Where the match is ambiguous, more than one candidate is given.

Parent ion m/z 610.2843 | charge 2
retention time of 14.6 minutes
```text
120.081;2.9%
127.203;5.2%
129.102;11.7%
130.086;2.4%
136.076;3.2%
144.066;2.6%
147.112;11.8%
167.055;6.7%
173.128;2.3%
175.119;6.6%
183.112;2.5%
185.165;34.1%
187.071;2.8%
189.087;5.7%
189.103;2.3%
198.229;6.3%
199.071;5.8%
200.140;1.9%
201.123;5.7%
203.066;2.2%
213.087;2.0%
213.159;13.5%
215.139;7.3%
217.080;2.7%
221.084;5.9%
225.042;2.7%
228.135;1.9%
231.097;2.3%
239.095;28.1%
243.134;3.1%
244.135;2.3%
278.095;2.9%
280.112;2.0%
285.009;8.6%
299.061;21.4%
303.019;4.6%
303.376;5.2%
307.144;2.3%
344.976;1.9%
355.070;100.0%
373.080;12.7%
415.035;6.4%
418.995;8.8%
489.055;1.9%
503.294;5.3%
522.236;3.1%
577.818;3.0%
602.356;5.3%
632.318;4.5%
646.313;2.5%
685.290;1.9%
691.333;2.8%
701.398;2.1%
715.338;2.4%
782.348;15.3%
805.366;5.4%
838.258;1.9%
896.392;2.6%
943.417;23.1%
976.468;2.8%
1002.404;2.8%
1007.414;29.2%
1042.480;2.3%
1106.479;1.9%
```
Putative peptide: IVSDNYM(+15.99)YAK
ID confidence: good
Modifications: oxidation on M7; Mass error: -4.1 ppm; Backbone bonds with an ion: 3 of 9; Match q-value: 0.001
Annotated peaks: 129.102 = y1-H2O, 130.086 = y1-NH3, 136.076 = imm. Y, 147.112 = y1, 185.165 = a2, 200.140 = y2-H2O, 201.123 = y2-NH3, 213.159 = b2, 943.417 = y8-CH4SO, 1007.414 = y8, 1042.480 = y9-CH4SO, 1106.479 = y9

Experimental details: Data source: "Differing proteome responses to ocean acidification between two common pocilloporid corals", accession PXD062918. Source species: Stylophora pistillata. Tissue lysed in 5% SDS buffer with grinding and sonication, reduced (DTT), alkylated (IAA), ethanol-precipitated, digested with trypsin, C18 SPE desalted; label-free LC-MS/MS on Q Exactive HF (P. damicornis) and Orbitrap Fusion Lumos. Conditions of this sample: material: whole body tissue; treatment: seawater pCO2 ~480 ppm (control); time: 62 days; medium: seawater at 28 C; method: Q Exactive HF, label-free. Digested with trypsin. The method of fragmentation was HCD.